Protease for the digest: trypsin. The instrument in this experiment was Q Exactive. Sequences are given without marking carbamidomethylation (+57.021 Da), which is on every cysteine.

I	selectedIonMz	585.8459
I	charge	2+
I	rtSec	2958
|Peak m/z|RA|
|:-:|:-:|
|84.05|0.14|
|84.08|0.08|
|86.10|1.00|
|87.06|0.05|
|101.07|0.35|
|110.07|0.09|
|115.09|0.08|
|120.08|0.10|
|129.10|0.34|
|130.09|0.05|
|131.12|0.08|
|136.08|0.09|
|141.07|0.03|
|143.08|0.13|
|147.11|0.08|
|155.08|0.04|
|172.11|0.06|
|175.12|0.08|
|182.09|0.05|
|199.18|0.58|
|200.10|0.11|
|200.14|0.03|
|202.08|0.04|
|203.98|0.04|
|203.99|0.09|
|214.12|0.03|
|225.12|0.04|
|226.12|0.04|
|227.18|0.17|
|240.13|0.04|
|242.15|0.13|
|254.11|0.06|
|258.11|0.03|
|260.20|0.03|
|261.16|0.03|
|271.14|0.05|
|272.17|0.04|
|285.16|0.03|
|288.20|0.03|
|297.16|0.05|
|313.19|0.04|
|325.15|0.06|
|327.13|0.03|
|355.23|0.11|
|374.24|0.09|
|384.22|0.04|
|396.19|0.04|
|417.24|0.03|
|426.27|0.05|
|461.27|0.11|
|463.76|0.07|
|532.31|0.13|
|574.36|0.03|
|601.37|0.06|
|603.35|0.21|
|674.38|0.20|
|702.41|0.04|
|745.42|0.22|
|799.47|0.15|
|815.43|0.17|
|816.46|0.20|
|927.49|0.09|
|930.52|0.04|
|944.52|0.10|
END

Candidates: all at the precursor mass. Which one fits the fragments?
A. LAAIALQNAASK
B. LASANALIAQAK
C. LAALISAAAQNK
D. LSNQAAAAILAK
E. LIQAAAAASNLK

Final answer: E, LIQAAAAASNLK. The b and y ion matches total 1 for A, 2 for B, 2 for C, 1 for D and 13 for E.

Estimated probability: 99%
Ions assigned:
imm L/I: 86.10
a2: 199.18
imm Q: 101.07
y1-H2O: 129.10
y8: 745.42
y6: 603.35
y7: 674.38
y9: 816.46
b2: 227.18
imm Q-NH3: 84.05
y5: 532.31
internal IQ: 242.15
internal AA: 143.08
b3: 355.23
y4: 461.27
internal QA: 200.10
y10: 944.52
y10-NH3: 927.49
y3: 374.24
imm K-NH3: 84.08
y1: 147.11
internal AA-CO: 115.09
y10-H2O^2+: 463.76
internal QA-CO: 172.11
y1-NH3: 130.09
imm N: 87.06
b4: 426.27
internal QAA: 271.14
internal IQA: 313.19
internal SN: 202.08
internal IQAA: 384.22
internal AAAA: 285.16
y2: 260.20
internal AAA: 214.12